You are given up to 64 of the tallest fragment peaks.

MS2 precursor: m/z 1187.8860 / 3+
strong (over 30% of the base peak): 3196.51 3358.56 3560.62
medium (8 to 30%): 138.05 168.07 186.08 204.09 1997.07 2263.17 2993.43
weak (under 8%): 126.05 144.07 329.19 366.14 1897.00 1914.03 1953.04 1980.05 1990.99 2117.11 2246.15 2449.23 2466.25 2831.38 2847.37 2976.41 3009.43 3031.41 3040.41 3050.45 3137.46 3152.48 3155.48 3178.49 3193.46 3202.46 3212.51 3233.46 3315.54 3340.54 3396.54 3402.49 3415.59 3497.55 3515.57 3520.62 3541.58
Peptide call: no peptide assigned
Neutral mass: 3560.636 Da

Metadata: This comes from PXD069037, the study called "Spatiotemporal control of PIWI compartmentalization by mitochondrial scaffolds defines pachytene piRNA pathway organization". The sample: organism: Mus musculus; material: testis; genotype: wild type; time: adult; extract: immunoprecipitate. For digestion, trypsin was used. MS instrument: Q Exactive. Multiply charged fragments may be listed at their singly charged m/z, since the data were charge-deconvoluted.